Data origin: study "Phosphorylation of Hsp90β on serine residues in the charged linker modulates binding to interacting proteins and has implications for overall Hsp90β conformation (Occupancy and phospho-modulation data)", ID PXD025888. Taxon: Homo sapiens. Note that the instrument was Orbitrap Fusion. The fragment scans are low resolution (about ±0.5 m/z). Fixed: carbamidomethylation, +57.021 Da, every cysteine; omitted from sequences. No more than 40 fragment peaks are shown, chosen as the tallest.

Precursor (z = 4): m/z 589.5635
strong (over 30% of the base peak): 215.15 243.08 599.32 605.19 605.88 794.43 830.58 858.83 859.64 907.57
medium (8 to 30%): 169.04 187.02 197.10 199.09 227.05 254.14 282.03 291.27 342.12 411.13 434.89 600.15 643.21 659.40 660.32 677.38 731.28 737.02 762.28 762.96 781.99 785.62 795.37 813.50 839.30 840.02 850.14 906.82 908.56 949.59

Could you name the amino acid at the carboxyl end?
Lysine [K].

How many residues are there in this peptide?
A total of 19 residues.

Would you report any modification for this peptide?
The answer is yes: a heavy SILAC label on K12, a heavy SILAC label on K13, a heavy SILAC label on K14, a heavy SILAC label on K18 and a heavy SILAC label on K19.

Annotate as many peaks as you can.
291.27 y2
677.38 y5
813.50 y6
949.59 y7
737.02 y11++
794.43 y12++
858.83 y13++
907.57 y14++
643.21 y15+++
187.02 b2
215.15 b4++
840.02 b14++
659.40 y5-H2O
660.32 y5-NH3
785.62 y12-H2O++
850.14 y13-H2O++
169.04 b2-H2O
411.13 b4-H2O
762.96 b13-H2O++

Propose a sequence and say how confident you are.
EGLELPEDEEEK[Label:13C(6)15N(2)]K[Label:13C(6)15N(2)]K[Label:13C(6)15N(2)]QEEK[Label:13C(6)15N(2)]K[Label:13C(6)15N(2)], 99%

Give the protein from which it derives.
Putative heat shock protein HSP 90-alpha A5 (HSP90AA5P, Q58FG0), residues 232 to 250 (shared; other genes: 1).

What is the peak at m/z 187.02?
For m/z 187.02, the assignment is b2: the first 2 residues (EG), charge 1+.

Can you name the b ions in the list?
b2, b4 and b14.

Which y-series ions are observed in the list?
y2, y5, y6, y7, y11, y12, y13, y14 and y15.